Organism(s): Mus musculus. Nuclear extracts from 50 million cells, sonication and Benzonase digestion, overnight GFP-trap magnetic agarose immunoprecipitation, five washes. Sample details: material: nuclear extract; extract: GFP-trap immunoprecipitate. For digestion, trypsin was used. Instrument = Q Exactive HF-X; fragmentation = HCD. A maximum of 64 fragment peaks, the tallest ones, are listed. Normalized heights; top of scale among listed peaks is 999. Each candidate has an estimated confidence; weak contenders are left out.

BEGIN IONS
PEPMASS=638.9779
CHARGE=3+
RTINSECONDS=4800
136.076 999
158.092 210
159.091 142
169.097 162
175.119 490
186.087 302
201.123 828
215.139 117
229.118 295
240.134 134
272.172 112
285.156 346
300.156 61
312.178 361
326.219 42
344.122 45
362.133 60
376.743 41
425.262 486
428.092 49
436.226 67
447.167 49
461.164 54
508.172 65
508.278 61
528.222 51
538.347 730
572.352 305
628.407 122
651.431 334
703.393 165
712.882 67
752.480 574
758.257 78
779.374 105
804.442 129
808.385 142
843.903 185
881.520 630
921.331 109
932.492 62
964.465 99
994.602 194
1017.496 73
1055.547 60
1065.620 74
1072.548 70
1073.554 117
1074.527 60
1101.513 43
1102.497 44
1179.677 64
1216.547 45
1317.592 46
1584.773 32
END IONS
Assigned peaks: 175.12 is y1 +R, 436.23 is y3 +FN, 964.47 is y7, 1101.51 is y8 +H, 1216.55 is y9 +D, 1317.59 is y10 +T, 808.39 is y13^2+ +GQL, 843.90 is y14^2+ +A, 229.12 is b2 +DL, 300.16 is b3 +A, 158.09 is y1-NH3, 201.12 is a2, 159.09 is immonium W
Sequence: DLAGQLTDHDWNLFNR - 90%
Modified residues: none
Formula: C84H123N25O27
Theoretical neutral mass: 1913.9020 Da
Matched intensity: 26%
Protein match: Rap guanine nucleotide exchange factor 3 (Rapgef3, Q8VCC8)
Protein positions: 668-683